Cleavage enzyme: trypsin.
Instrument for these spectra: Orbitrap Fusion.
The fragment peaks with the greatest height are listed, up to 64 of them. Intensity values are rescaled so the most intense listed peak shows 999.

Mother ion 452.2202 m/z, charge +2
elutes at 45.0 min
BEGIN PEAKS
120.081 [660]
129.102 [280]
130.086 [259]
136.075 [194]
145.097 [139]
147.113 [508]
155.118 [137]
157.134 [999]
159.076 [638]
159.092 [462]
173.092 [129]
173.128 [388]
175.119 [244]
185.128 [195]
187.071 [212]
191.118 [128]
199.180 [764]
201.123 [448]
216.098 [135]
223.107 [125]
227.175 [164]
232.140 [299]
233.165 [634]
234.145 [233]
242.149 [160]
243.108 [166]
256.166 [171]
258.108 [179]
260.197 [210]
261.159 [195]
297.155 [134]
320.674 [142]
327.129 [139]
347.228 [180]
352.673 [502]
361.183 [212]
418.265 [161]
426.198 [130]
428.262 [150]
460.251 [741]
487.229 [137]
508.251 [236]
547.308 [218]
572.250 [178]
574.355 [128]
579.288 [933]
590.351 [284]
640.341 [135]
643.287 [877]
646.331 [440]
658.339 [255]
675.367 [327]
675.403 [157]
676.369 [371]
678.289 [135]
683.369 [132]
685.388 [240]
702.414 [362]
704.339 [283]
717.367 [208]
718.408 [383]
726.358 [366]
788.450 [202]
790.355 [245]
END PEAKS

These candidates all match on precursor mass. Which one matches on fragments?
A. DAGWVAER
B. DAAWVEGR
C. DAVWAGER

Pick B, DAAWVEGR. Counting the matched b and y ions gives 3 for A, 8 for B and 4 for C.

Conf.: 99%
Ion assignments: a2 = 159.08, imm W = 159.09, y1 = 175.12, b2 = 187.07, y2 = 232.14, b3 = 258.11, y3 = 361.18, y4 = 460.25, y5 = 646.33, y6 = 717.37